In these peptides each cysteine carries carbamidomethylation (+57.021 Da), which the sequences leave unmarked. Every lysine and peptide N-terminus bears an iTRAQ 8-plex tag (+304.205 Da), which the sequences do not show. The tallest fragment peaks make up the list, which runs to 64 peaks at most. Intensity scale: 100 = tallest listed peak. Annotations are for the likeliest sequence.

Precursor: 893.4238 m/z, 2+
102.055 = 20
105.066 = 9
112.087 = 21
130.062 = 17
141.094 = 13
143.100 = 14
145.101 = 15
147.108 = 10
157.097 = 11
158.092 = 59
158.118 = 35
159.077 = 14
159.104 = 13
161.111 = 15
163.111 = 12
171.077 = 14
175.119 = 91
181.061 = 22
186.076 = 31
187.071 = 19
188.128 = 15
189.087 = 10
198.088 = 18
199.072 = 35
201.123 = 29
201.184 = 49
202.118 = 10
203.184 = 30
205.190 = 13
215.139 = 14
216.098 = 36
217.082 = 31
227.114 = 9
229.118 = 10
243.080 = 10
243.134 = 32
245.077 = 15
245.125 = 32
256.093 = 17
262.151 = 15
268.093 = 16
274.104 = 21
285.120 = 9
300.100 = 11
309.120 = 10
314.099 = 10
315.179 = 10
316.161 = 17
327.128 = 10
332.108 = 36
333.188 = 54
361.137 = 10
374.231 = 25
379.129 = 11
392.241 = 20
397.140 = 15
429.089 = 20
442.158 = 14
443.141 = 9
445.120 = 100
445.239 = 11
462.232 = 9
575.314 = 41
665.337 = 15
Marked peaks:
  102.055 imm(E)
  112.087 imm(R-17)
  158.092 y1-17
  175.119 y1
  245.125 y2-17
  256.093 internal SGE-18
  262.151 y2
  274.104 internal SGE
  314.099 internal SED-18
  315.179 y3-18
  316.161 y3-17
  332.108 internal SED
  333.188 y3
  361.137 internal SGES
  392.241 b1
  462.232 y4
  575.314 y5
  665.337 b4
Ranked matches:
- SSGESQSEDIEASR [very strong]
Modified residues: only the fixed ones; Formula: C63[13C]7H116N21[15N]O32; Theoretical neutral mass: 1784.8331 Da; Error: -0.0 ppm; Explained intensity: 36%; Cleavages seen: 7 of 13; Observed mass: 1784.833 Da; Residues whose order the peaks leave open: S2-E4, S5-D9

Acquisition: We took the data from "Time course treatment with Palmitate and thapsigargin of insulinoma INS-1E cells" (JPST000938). Source organism: Rattus rattus. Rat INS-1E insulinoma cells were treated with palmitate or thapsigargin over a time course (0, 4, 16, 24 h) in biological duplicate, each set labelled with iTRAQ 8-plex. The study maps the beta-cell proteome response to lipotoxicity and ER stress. The sample: material: INS-1E insulinoma cells; strain: INS-1E. The digest was prepared with trypsin. The spectra come from LTQ Orbitrap Velos, and fragmentation was by HCD.